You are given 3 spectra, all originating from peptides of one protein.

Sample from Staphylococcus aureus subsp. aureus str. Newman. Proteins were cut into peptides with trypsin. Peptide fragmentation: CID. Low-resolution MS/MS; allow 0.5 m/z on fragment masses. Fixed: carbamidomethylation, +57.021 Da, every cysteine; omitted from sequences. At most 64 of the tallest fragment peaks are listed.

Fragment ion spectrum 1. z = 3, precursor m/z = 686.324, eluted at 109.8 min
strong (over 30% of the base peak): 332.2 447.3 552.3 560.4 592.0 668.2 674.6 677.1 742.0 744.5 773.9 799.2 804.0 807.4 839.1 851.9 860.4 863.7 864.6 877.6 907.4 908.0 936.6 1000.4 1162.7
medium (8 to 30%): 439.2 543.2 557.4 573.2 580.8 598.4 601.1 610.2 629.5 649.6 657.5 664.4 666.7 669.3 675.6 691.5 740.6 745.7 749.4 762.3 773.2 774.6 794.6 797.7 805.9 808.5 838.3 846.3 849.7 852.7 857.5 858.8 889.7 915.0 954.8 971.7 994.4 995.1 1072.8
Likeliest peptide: EISNMK(+8)NEPEWMLDFR(+10)
Confidence in the match: high, 99%
Matched peaks: y14++ at 908.0 | y4 at 560.4 | y8++ at 552.3 | y6 at 877.6 | y11++ at 742.0 | y3 at 447.3 | y12++ at 807.4 | y2 at 332.2 | y13++ at 864.6 | b14++ at 863.7 | y6++ at 439.2 | b12-H2O++ at 740.6 | b13++ at 805.9 | b12++ at 749.4 | y5 at 691.5

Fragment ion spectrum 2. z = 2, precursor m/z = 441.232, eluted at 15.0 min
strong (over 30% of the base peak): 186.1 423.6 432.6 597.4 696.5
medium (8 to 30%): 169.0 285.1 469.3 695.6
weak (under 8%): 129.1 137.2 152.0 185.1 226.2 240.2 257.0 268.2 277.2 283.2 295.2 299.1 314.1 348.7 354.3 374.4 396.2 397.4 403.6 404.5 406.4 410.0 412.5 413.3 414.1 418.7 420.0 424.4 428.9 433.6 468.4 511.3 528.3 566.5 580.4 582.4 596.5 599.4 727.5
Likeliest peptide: GQVQDAGAK(+8)
Confidence in the match: high, 99%
Matched peaks: y7 at 696.5 | precursor-H2O++ at 432.6 | y6 at 597.4 | b2 at 186.1 | b3 at 285.1 | y5 at 469.3 | b2-NH3 at 169.0 | y4 at 354.3 | y3 at 283.2 | b5 at 528.3 | b8 at 727.5 | b4 at 413.3 | b4-NH3 at 396.2 | b5-NH3 at 511.3 | b6 at 599.4 | b4-NH3 13C at 397.4

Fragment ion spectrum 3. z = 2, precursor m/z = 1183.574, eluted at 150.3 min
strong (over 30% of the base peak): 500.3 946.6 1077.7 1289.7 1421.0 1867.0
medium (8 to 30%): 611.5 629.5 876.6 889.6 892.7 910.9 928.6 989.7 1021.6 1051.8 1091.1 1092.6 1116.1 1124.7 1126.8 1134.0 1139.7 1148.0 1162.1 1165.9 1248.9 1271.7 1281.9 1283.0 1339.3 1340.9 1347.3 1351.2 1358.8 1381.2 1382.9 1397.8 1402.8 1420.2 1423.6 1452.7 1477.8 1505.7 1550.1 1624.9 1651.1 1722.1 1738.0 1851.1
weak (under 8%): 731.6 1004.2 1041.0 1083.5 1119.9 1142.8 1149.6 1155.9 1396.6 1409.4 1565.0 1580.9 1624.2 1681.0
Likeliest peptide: GISEEEATEMIVMGFIEPFTK(+8)
Confidence in the match: high, 99%
Matched peaks: b9 or y8 at 946.6 | y11 or b12 at 1289.7 | y9 at 1077.7 | y12 at 1421.0 | y4 at 500.3 | b17 at 1867.0 | y14 at 1651.1 | y5 at 629.5 | b14 at 1477.8 | b12-H2O at 1271.7 | b16 at 1738.0 | y7 at 889.6 | b13-H2O or y12-H2O at 1402.8 | y13 at 1550.1 | y15 at 1722.1 | b9-H2O at 928.6 | y5-H2O at 611.5 | y16 at 1851.1 | b15 at 1624.9

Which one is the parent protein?
Iron-sulfur cluster assembly SufBD family protein SAV0846 (SAV0846, Q99VF9).

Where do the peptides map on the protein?
EISNMKNEPEWMLDFR (36-51), GQVQDAGAK (322-330), GISEEEATEMIVMGFIEPFTK (422-442).

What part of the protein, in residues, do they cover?
10% of the sequence (46 out of 465 residues).